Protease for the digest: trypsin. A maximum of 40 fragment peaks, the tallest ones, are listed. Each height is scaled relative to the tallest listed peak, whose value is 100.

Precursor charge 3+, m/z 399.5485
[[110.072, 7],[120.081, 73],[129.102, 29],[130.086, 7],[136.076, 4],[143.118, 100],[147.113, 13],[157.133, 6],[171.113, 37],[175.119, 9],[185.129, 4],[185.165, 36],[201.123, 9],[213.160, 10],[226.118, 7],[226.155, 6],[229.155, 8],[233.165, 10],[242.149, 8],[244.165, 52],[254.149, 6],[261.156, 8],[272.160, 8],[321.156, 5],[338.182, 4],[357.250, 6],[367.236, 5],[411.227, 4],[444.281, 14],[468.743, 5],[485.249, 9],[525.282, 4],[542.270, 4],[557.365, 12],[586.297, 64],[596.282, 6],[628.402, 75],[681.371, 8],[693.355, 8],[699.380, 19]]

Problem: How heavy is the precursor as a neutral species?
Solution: Using (m/z − 1.00728) × 3, the mass is 1195.624 Da.

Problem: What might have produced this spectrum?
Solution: FLDKDGFINK
Assignment confidence: 99%
Alternative assignments: none found

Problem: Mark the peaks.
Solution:
m/z 120.08: immonium F
m/z 129.10: y1-H2O+
m/z 130.09: y1-NH3+
m/z 147.11: y1+
m/z 233.17: a2+
m/z 261.16: b2+
m/z 411.23: y7++
m/z 468.74: b8++
m/z 525.28: y9++
m/z 693.36: y6+